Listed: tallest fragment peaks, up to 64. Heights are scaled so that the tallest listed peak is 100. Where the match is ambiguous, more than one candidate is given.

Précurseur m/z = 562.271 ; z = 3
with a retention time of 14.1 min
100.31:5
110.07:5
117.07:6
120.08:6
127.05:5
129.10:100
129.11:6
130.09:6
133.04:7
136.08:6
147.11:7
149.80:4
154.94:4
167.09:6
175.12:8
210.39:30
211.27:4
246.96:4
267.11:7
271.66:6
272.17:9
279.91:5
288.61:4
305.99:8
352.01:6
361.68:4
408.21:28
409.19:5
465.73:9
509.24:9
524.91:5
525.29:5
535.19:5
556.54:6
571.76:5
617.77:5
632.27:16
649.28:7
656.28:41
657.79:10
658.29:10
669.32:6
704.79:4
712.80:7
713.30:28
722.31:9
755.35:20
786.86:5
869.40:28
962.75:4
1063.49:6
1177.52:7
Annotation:
ion	m/z
y1 +R	175.12
y5	656.28
y6 +V	755.35
y7 +N	869.40
y8 +H(cam)	1063.49
y9 +N	1177.52
y10 2+ +H	657.79
y11 2+ +E	722.31
b7 2+	465.73
y10-NH3 2+	649.28
y11-H2O 2+	713.30
imm. H	110.07
imm. R	129.11
imm. C(cam)	133.04
imm. Y	136.08
First choice: IKEHNH(cam)NVGTC(cam)YR, likely; IKEH(cam)NHNVGTC(cam)YR, unlikely
From protein: Valine--tRNA ligase (valS, Q180A1)
Location: 338-350
Taxon: Clostridioides difficile
Observed mass: 1683.791 Da

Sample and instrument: Sample origin: Clostridioides difficile 630. Conditions of this sample: strain: 630; material: spores; extract: total spore proteins, urea 8 M. The peptides come from proteins digested with trypsin. The spectra come from Q Exactive HF, and fragmentation was by HCD.